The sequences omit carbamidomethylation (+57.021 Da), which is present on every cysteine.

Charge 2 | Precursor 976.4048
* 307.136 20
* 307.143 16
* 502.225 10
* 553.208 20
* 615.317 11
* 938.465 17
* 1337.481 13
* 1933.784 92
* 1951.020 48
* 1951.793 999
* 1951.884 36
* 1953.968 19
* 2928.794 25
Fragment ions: 1951.793 -> parent, 553.208 -> y4, 938.465 -> b8, 307.143 -> y2, 1337.481 -> y11, 615.317 -> b5, 502.225 -> b4
Candidate: ECVLLSHVCDGEMDCK
Match probability: 0.90
Formula: C77H126N22O29S4; Precursor error: +0.3 ppm; Matched intensity: 82%; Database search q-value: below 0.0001; From protein: Low-density lipoprotein receptor-related protein 2-like (LOC113109438, A0A6P6Q6J1); Order taken from the database: E1-L4, S6-V8, C9-E12, M13-D14, C15-K16

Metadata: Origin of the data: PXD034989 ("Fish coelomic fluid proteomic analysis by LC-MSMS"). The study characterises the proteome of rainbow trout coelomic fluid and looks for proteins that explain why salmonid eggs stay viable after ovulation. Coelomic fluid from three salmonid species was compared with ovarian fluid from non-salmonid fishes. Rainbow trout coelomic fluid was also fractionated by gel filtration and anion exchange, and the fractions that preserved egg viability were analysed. Proteins were cut into peptides with trypsin. Measured on timsTOF Pro.